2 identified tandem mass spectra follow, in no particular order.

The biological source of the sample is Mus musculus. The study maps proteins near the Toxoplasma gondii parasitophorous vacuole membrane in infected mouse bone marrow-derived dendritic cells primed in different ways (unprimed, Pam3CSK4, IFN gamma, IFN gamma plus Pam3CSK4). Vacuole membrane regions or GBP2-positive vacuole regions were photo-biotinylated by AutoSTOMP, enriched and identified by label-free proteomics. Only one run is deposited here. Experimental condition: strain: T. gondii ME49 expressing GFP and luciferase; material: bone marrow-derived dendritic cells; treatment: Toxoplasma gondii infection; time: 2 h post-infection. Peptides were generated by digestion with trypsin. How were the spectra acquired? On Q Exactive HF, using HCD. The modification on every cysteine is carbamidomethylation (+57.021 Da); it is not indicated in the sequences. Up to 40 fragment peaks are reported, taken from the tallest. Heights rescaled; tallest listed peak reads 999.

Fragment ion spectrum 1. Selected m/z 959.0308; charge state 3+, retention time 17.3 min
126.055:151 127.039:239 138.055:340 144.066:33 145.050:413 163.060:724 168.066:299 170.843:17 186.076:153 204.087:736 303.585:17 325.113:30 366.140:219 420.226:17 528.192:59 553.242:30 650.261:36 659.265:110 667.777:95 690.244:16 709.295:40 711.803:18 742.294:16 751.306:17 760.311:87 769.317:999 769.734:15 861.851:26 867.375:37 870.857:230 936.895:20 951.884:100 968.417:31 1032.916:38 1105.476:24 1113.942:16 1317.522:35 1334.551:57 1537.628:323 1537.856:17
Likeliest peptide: DN[+1540.5285]HTSCAECLK
Probability correct: 90%
Molecular formula: C109H179N19O66S2 | Order taken from the database: D1-N2, S5-E8, C9-K11
Annotation:
ox HexNAc fragment	138.055
ox HexNAc fragment	144.066
ox HexNAc-2H2O	168.066
ox HexNAc-H2O	186.076
ox HexNAc	204.087
ox HexHexNAc	366.140
y_3	420.226
ox Hex2HexNAc	528.192
y_9(2+)	553.242
Y0(2+)	667.777
Y1(2+)	769.317
y_7	867.375
Y2(2+)	870.857
Y3(2+)	951.884
y_8	968.417
Y4(2+)	1032.916
y_9	1105.476
Y5(2+)	1113.942
Y0	1334.551
Y1	1537.628

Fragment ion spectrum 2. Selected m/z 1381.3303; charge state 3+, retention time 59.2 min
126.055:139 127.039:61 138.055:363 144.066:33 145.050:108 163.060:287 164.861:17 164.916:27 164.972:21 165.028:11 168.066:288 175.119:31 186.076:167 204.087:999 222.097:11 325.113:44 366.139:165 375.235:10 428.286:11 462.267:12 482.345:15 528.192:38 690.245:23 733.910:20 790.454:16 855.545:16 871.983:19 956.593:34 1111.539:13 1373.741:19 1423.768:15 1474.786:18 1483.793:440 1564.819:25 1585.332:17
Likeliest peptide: VILRPYLTPNNQGLYIFQGN[+1378.4757]STVR
Probability correct: 90%
Molecular formula: C178H285N37O75 | Order taken from the database: V1-R4, P5-L7, P9-G13, I16-N20, T22-V23
Annotation:
ox HexNAc fragment	138.055
ox HexNAc fragment	144.066
ox HexNAc-2H2O	168.066
y_1	175.119
ox HexNAc-H2O	186.076
ox HexNAc	204.087
ox HexHexNAc	366.139
y_3	375.235
y_4	462.267
b_4	482.345
ox Hex2HexNAc	528.192
b_13(2+)	733.910
b_14(2+)	790.454
b_7	855.545
b_15(2+)	871.983
b_8	956.593
Y1(2+)	1483.793
Y2(2+)	1585.332